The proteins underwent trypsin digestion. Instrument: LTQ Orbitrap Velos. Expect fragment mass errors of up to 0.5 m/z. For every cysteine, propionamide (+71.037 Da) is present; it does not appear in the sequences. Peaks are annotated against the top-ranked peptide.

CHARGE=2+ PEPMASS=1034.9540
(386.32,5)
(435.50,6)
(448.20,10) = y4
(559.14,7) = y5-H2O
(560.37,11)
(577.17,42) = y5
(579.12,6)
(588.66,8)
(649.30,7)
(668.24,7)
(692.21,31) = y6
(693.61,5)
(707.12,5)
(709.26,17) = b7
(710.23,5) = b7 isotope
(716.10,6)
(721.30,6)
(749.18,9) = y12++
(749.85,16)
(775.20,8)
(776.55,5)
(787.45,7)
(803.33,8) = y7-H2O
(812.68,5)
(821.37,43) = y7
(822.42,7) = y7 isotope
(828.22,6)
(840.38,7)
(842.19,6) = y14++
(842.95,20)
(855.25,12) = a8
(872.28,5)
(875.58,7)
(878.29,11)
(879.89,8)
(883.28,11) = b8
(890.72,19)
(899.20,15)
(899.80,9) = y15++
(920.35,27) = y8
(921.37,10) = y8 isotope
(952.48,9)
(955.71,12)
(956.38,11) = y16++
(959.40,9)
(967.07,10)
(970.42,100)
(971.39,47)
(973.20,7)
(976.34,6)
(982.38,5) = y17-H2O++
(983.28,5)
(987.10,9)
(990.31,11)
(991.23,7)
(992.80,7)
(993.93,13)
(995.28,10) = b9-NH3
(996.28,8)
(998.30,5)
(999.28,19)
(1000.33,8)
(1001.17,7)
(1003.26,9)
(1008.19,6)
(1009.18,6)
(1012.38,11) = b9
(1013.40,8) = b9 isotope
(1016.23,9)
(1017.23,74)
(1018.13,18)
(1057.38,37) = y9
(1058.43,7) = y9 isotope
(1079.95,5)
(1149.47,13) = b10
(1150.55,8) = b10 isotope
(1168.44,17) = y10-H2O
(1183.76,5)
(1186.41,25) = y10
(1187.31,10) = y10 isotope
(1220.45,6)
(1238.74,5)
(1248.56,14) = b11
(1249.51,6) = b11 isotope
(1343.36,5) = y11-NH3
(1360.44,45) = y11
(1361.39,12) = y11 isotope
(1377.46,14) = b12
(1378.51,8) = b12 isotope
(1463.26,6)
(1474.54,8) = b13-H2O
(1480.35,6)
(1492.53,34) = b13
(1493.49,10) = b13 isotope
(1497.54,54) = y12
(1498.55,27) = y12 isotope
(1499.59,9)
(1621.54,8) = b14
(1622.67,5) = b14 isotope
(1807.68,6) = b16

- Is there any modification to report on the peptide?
  No, nothing to report.

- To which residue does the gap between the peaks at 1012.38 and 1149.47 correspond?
  gap=137.09; residue=histidine (H); residue mass=137.06

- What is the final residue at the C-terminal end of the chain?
  The residue is arginine (R).

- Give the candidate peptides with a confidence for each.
  1) SALNSVHCEHVEDEGESR [0.99]